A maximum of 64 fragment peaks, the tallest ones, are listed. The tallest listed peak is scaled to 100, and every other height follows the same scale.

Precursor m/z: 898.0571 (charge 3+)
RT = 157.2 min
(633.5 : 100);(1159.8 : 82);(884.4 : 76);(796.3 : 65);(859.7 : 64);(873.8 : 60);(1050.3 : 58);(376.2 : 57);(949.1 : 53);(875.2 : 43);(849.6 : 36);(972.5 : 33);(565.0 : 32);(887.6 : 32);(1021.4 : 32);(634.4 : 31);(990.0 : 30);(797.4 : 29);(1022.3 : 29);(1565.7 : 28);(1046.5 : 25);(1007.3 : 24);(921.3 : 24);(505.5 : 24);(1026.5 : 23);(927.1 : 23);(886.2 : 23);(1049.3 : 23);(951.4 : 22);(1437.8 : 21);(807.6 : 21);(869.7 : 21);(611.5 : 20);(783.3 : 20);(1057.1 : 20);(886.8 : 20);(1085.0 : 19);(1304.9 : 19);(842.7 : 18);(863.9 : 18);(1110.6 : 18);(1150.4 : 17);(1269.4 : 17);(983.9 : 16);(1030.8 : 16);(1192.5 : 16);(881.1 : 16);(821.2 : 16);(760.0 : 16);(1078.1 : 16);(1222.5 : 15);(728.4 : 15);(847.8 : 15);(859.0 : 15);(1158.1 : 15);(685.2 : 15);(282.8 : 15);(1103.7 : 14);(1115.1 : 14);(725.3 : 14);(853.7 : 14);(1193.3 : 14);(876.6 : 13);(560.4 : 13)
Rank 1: (+229.16)-LTS(+79.97)IGS(+79.97)DEDEETETYQEK(+229.16)
Confidence: 0.40
Other contenders: (+229.16)-LT(+79.97)SIGS(+79.97)DEDEETETYQEK(+229.16) (prob. 0.25); (+229.16)-LT(+79.97)S(+79.97)IGSDEDEETETYQEK(+229.16) (prob. 0.15)
Localization is not certain.
Precursor neutral mass: 2691.149 Da
Identified fragments (top candidate): {"y1+ +K(+229.16)": 376.2, "y2+ +E": 505.5, "y3+ +Q": 633.5, "y4+ +Y": 796.3, "y6+ +ET": 1026.5, "b3+ +(+229.16)-LTS(+79.97)": 611.5, "b8+": 1192.5, "b11+ +DEE": 1565.7, "b11++": 783.3, "b14++ +TET": 949.1, "b15++ +Y": 1030.8, "b13-H3PO4++": 849.6, "b15-H2O++": 1021.4, "y3+ iso1": 634.4, "y4+ iso1": 797.4}

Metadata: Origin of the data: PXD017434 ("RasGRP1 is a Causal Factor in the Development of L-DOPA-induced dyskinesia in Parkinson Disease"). Biological source: Mus musculus. The study asks how striatal RasGRP1 contributes to L-DOPA-induced dyskinesia in a 6-hydroxydopamine lesioned mouse model of Parkinson disease. Striatum from wild type and RasGRP1 knockout mice treated with L-DOPA was analysed by TMT-labelled phosphoproteomics, with both genotypes multiplexed in each plex. Recorded for this sample: material: striatum; treatment: L-DOPA; extract: phosphopeptide enrichment (Fe-NTA). The peptides come from proteins digested with trypsin. Recorded with CID fragmentation (instrument: Orbitrap Fusion). MS2 resolution: low (0.5 m/z tolerance).